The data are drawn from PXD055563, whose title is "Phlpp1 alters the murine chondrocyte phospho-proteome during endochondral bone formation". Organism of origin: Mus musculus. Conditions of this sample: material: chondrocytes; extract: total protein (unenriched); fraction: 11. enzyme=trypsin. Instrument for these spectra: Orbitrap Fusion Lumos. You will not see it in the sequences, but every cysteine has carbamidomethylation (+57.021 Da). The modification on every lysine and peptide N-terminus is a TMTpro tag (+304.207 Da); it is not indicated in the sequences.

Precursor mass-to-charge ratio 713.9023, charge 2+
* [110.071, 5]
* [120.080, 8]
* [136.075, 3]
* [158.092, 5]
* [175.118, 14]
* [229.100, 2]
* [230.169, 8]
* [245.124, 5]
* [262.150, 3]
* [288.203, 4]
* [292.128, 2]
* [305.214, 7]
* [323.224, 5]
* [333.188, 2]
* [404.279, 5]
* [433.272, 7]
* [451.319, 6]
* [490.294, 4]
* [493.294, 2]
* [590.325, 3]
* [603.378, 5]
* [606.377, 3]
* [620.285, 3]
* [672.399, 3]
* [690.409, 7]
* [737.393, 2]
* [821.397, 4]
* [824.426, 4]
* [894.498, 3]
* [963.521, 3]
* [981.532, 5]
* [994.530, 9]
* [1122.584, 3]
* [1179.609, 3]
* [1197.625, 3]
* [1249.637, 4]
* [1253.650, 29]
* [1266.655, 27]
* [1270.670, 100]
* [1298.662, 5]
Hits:
1) QGLSFGSLASR (very high, 99%)
Mods: only the fixed ones | Molecular formula: C56[13C]7H104N16[15N]2O19 | Monoisotopic mass: 1425.7901 Da | Intensity explained: 31% | Bond coverage: 10 of 10 | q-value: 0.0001 | From protein: Mitochondrial import inner membrane translocase subunit TIM50 (Timm50, Q9D880) | Precursor neutral mass: 1425.790 Da
Assigned peaks:
m/z 175.118: y_1
m/z 994.530: y_10
m/z 120.080: imm. F
m/z 305.214: tag ion
m/z 433.272: b_1
m/z 690.409: b_4
m/z 603.378: b_3
m/z 981.532: b_7
m/z 158.092: y_1-17
m/z 245.124: y_2-17
m/z 490.294: b_2
m/z 824.426: y_8
m/z 672.399: b_4-18
m/z 963.521: b_7-18
m/z 894.498: b_6
m/z 590.325: y_6
m/z 262.150: y_2
m/z 292.128: internal SFG
m/z 737.393: y_7
m/z 333.188: y_3